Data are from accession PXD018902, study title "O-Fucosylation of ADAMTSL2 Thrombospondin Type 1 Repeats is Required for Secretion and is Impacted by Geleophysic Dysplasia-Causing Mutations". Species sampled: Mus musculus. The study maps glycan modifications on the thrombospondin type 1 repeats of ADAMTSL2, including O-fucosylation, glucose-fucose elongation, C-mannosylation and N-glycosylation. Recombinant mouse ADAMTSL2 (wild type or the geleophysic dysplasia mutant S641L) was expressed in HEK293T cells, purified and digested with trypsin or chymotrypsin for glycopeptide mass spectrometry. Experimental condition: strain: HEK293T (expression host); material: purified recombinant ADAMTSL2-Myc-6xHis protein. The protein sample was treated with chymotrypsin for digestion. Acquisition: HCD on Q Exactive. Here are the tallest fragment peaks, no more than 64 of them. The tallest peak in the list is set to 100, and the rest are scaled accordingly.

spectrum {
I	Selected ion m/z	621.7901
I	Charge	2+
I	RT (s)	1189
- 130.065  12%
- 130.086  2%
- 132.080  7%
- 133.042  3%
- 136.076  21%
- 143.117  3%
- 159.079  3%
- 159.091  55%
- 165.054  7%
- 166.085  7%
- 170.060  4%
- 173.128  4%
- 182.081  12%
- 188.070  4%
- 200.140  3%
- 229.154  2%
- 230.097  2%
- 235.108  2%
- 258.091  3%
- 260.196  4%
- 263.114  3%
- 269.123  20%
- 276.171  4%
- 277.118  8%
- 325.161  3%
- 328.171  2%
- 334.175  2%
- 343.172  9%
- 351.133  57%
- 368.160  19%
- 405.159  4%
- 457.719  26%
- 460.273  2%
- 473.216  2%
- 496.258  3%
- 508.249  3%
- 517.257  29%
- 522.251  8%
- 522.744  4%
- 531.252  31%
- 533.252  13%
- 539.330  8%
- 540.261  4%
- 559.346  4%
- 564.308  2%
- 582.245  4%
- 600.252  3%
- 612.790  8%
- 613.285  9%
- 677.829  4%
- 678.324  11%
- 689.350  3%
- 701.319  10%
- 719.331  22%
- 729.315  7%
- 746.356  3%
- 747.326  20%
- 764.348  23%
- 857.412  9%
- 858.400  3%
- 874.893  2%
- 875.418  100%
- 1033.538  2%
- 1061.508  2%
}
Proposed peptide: [+57.0215]-ERPC[+57.0215]FKWY, 65%; else E[+57.0215]RPC[+57.0215]FKWY, 5%
Measured neutral mass: 1241.566 Da
Peak annotations for the leading candidate: {"182.081": "y1", "368.160": "y2", "496.258": "y3", "343.172": "b2", "600.252": "b4", "747.326": "b5", "875.418": "b6", "1061.508": "b7", "531.252": "b7^2", "325.161": "b2-H2O", "582.245": "b4-H2O", "729.315": "b5-H2O", "857.412": "b6-H2O", "858.400": "b6-NH3", "522.251": "b7-H2O^2", "522.744": "b7-NH3^2", "159.079": "a1", "719.331": "a5", "612.790": "prec-H2O^2", "230.097": "int(PC[+57.0215]-CO)", "258.091": "int(PC[+57.0215])", "276.171": "int(FK)", "405.159": "int(PC[+57.0215]F)", "533.252": "int(PC[+57.0215]FK)", "133.042": "imm C(cam)", "136.076": "imm Y", "159.091": "imm W"}